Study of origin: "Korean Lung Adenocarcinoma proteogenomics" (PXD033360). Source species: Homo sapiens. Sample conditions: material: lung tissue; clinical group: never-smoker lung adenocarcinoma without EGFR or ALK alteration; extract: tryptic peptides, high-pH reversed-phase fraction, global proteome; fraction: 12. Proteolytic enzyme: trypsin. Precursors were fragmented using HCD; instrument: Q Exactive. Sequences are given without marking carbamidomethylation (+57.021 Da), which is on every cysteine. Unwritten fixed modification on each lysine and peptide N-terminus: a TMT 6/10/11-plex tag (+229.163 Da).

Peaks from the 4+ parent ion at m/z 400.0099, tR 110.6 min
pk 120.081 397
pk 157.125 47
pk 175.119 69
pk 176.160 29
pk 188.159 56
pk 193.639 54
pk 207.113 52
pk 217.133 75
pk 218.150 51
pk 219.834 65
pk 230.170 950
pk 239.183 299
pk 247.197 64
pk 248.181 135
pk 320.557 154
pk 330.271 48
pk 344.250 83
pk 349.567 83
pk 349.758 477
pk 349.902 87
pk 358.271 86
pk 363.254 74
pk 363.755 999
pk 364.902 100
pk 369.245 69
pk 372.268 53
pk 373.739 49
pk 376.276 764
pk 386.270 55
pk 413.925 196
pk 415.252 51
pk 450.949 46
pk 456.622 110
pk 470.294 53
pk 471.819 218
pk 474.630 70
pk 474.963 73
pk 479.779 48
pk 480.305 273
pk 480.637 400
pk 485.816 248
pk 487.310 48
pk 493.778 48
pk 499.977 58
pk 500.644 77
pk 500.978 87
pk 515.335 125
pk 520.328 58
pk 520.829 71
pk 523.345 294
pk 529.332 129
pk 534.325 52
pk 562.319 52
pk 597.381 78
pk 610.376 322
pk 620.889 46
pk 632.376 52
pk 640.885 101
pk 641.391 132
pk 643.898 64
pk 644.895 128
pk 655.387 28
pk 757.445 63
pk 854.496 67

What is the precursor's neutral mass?
The m/z less the proton mass (1.00728), all multiplied by 4, is 1596.010 Da.

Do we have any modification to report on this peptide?
No modification to report.

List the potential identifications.
RKPFSFK
Estimated confidence: confident, 99%

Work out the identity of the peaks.
376.28 (y1), 523.35 (y2), 610.38 (y3), 757.45 (y4), 854.50 (y5), 386.27 (b1), 193.64 (b1 2+), 372.27 (b2 2+), 597.38 (y6-H2O 2+), 363.76 (b2-NH3 2+), 485.82 (b4-NH3 2+), 529.33 (b5-NH3 2+), 120.08 (immonium F), 230.17 (intact tag)

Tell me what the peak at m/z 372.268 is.
For m/z 372.268, the assignment is b2 2+: the first 2 residues (RK), charge 2+.

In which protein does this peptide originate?
Protein-arginine deiminase type-3 (PADI3, Q9ULW8), residues 652 to 658 (not unique: other genes encoding it, 1).